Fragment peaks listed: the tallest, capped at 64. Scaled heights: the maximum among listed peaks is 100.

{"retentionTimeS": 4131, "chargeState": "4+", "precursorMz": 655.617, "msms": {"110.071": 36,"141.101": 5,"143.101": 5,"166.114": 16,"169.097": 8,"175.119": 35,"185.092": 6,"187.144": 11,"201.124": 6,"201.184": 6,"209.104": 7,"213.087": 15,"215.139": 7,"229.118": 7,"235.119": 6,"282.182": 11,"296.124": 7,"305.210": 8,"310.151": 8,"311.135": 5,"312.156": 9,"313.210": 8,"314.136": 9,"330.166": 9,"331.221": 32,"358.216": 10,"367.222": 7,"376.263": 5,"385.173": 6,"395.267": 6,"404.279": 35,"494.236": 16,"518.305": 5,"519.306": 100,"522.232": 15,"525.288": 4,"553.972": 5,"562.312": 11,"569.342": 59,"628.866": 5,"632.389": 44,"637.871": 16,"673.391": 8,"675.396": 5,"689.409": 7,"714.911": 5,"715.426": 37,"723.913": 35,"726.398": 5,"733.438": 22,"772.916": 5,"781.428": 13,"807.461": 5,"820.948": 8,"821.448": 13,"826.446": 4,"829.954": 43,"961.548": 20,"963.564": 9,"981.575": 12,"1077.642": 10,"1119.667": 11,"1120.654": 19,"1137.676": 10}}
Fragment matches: 175.119 = y1, 331.221 = y2, 166.114 = y2 2+, 1137.676 = y10, 569.342 = y10 2+, 637.871 = y11 2+, 673.391 = y12 2+, 723.913 = y13 2+, 781.428 = y14 2+, 829.954 = y15 2+, 404.279 = b1, 519.306 = b2, 632.389 = b3, 733.438 = b4, 961.548 = b6, 313.210 = y2-H2O, 525.288 = y4-H2O, 1119.667 = y10-H2O, 1120.654 = y10-NH3, 628.866 = y11-H2O 2+, 714.911 = y13-H2O 2+, 772.916 = y14-NH3 2+, 820.948 = y15-H2O 2+, 821.448 = y15-NH3 2+, 715.426 = b4-H2O, 141.101 = int PA-CO, 169.097 = int PA, 185.092 = int SP, 187.144 = int LT-CO, 201.124 = int LS, 209.104 = int AH, 213.087 = int DP, 215.139 = int LT, 229.118 = int DL, 235.119 = int HP, 282.182 = int PAL, 296.124 = int PDT-H2O, 310.151 = int TAH, 312.156 = int DLT-H2O, 314.136 = int PDT, 330.166 = int DLT, 385.173 = int PDTA, 395.267 = int PALL, 522.232 = int PDTAH, 110.071 = immonium H, 305.210 = intact tag
Rank 1: (itraq8)-VDLTLDPDTAHPALLLSPDRR (prob. 0.99)
Modifications: an iTRAQ 8-plex tag on the N-terminus
Chemical formula: C108[13C]7H191N32[15N]O36
Monoisotopic mass: 2618.4335 Da
Backbone bonds with an ion: 12 of 20
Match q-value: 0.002
Stretches of unproven order: L5-D6, P12-D19

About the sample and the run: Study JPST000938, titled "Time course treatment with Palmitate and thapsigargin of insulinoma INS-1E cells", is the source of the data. Sample: Rattus rattus. Sample conditions: material: INS-1E insulinoma cells; strain: INS-1E. The enzyme used for digestion was trypsin. Instrument: LTQ Orbitrap Velos; fragmentation: HCD.